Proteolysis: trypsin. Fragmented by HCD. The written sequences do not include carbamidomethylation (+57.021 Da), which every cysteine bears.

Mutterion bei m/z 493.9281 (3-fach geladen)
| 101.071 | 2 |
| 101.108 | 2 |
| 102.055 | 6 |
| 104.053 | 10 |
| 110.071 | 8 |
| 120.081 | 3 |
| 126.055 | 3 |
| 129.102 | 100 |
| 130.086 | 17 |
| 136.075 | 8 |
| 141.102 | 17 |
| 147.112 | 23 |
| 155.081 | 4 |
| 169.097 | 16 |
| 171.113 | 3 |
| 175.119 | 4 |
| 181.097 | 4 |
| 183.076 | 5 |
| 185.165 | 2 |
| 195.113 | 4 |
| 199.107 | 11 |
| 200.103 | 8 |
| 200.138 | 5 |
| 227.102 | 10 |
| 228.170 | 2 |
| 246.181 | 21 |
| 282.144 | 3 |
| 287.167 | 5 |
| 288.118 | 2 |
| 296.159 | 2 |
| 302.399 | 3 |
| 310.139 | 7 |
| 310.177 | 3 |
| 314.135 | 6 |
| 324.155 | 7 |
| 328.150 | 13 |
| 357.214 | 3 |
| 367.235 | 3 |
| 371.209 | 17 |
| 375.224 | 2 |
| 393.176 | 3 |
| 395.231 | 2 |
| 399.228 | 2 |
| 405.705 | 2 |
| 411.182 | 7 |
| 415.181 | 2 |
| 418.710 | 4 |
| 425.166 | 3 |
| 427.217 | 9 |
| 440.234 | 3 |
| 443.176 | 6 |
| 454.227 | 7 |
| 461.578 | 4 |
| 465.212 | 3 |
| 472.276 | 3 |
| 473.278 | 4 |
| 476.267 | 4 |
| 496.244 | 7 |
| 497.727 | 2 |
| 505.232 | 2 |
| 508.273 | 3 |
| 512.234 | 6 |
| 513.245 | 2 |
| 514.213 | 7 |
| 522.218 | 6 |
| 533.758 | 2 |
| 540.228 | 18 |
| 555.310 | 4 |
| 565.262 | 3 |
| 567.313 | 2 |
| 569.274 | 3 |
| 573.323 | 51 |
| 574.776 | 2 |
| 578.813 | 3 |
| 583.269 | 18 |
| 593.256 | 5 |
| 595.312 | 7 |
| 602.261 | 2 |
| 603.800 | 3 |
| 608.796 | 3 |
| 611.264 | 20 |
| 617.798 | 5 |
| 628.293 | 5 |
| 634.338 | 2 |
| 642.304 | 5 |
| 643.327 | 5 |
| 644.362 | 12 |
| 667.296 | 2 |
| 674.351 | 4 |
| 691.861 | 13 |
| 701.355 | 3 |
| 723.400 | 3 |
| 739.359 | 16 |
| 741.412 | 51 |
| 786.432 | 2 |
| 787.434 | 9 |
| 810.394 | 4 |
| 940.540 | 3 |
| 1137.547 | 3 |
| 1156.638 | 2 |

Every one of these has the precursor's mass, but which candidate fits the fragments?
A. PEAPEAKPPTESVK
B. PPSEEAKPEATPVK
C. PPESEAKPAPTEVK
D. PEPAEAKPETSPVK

PPESEAKPAPTEVK, labeled C. The number of matched b and y ions is 5 for A, 18 for B, 22 for C and 10 for D.

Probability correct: 0.99
Peak assignments: 101.11 (immonium K) | 102.06 (immonium E) | 129.10 (y1-H2O) | 130.09 (y1-NH3) | 141.10 (int PA-CO) | 147.11 (y1) | 169.10 (int PA) | 171.11 (int PT-CO) | 181.10 (int PT-H2O) | 195.11 (b2) | 199.11 (int PT) | 200.14 (int AK) | 227.10 (int PE) | 228.17 (y2-H2O) | 246.18 (y2) | 287.17 (y5²⁺) | 288.12 (int SEA) | 296.16 (a3) | 310.14 (int PTE-H2O) | 314.14 (int PES) | 324.16 (b3) | 328.15 (int PTE) | 357.21 (y3-H2O) | 371.21 (y7²⁺) | 375.22 (y3) | 393.18 (b4-H2O) | 411.18 (b4) | 418.71 (b8²⁺) | 427.22 (int PTEV) | 443.18 (int PESE) | 454.23 (b9²⁺) | 461.58 (y13³⁺) | 476.27 (y4) | 496.24 (int PAPTE) | 512.23 (a5) | 513.25 (a5+i) | 514.21 (int PESEA) | 522.22 (b5-H2O) | 540.23 (b5) | 555.31 (y5-H2O) | 573.32 (y5) | 578.81 (y11²⁺) | 583.27 (a6) | 593.26 (b6-H2O) | 595.31 (int PAPTEV) | 608.80 (b12-H2O²⁺) | 611.26 (b6) | 617.80 (b12²⁺) | 642.30 (int PESEAK) | 643.33 (y12²⁺) | 644.36 (y6) | 691.86 (y13²⁺) | 723.40 (y7-H2O) | 739.36 (b7) | 741.41 (y7) | 940.54 (y9)